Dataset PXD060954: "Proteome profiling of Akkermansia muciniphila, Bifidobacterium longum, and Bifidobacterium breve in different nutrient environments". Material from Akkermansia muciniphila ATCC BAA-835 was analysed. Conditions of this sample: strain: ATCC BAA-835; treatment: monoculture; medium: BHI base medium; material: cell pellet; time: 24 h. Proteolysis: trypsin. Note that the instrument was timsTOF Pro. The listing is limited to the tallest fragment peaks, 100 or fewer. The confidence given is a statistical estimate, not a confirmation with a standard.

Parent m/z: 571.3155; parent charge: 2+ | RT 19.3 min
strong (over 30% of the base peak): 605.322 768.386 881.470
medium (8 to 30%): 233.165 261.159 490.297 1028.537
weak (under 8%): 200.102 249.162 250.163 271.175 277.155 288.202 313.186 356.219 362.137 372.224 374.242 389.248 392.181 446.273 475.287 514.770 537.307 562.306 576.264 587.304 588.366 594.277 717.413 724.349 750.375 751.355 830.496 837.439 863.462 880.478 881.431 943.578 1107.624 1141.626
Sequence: IFLYDTTLR (prob. 99%)
Formula: C54H84N12O15
Calculated monoisotopic mass: 1140.6179 Da
Error: -1.3 ppm
Matched intensity: 89%
Bonds covered: 7 of 8
Measured neutral mass: 1140.616 Da
Order not fixed by the main ion series: L8-R9
Matched peaks: a2 at 233.165; b2 at 261.159; y2-NH3 at 271.175; int(LY) at 277.155; y2 at 288.202; y3-NH3 at 372.224; b3 at 374.242; y3 at 389.248; int(LYD) at 392.181; y4 at 490.297; y8(2+) at 514.770; b4 at 537.307; precursor-H2O(2+) at 562.306; y5 at 605.322; y6-H2O at 750.375; y6-NH3 at 751.355; y6 at 768.386; y7-H2O at 863.462; y7 at 881.470; y8 at 1028.537; precursor at 1141.626
Probable second peptide in the scan: AQLIELIQSK [z=2] - b2 at 200.102; b3 at 313.186; y4 at 475.287; y5 at 588.366; y6 at 717.413; y7 at 830.496; y8 at 943.578